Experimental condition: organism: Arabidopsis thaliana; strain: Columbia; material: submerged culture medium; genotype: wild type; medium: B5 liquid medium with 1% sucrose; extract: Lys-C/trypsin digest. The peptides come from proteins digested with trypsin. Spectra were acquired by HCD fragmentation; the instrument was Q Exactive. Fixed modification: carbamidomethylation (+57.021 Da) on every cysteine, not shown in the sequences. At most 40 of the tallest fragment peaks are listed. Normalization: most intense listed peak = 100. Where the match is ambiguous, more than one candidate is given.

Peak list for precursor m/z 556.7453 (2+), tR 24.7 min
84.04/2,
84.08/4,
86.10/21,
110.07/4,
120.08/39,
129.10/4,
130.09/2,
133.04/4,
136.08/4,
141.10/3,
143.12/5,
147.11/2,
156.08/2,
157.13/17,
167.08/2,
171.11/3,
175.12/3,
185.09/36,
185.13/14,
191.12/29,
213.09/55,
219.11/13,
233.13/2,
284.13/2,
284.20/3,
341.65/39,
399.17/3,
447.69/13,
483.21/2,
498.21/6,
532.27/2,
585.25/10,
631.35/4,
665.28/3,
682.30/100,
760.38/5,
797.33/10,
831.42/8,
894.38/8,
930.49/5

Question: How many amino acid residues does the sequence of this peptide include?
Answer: Its length is 9 residues.

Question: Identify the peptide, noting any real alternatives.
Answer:
1. FAPDPSYCR	99%

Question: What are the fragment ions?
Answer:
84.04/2 none,
84.08/4 none,
86.10/21 none,
110.07/4 none,
120.08/39 Imm-F,
129.10/4 none,
130.09/2 none,
133.04/4 Imm-C(cam),
136.08/4 Imm-Y,
141.10/3 none,
143.12/5 none,
147.11/2 none,
156.08/2 none,
157.13/17 none,
167.08/2 int(PS-18),
171.11/3 none,
175.12/3 y1,
185.09/36 int(PS),
185.13/14 none,
191.12/29 a2,
213.09/55 int(PD),
219.11/13 b2,
233.13/2 none,
284.13/2 y4-18^2,
284.20/3 none,
341.65/39 y5^2,
399.17/3 y6^2,
447.69/13 y7^2,
483.21/2 y8^2,
498.21/6 y3,
532.27/2 none,
585.25/10 y4,
631.35/4 none,
665.28/3 none,
682.30/100 y5,
760.38/5 none,
797.33/10 y6,
831.42/8 none,
894.38/8 y7,
930.49/5 none

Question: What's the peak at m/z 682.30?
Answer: m/z 682.30 represents y5, namely the last 5 residues (PSYCR), charge 1+.